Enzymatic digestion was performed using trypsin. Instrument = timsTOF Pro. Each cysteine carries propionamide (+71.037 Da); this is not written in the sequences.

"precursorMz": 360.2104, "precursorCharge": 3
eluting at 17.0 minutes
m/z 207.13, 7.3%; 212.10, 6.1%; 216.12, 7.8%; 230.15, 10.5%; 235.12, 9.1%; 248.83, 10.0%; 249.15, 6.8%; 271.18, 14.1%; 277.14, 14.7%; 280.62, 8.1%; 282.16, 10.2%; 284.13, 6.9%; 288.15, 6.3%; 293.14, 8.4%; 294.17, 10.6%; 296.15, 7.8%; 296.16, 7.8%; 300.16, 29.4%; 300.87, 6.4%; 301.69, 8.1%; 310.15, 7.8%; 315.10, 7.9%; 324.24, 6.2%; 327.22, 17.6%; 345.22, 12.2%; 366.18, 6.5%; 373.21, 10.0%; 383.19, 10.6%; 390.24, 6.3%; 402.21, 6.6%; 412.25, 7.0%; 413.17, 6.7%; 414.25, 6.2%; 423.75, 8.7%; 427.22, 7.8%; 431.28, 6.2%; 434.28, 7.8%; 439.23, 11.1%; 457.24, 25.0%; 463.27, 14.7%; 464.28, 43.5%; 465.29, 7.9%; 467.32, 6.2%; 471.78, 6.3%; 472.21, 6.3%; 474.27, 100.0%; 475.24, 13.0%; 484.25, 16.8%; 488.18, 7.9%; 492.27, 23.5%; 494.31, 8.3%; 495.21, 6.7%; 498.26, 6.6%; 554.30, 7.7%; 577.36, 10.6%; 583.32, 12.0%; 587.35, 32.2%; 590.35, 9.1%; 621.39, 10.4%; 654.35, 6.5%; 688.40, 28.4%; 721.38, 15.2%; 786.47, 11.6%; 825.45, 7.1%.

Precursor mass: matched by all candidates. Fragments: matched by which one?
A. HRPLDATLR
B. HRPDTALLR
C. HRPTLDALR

(C)
Matched b and y ion counts: 2 for A, 2 for B and 5 for C.

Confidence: high
Peak annotations:
- 294.17: b2
- 300.16: int(LDA)
- 373.21: b3-H2O
- 427.22: int(PTLD)
- 457.24: y4-NH3
- 464.28: a4
- 474.27: y4
- 475.24: b4-NH3
- 492.27: b4
- 587.35: y5
- 688.40: y6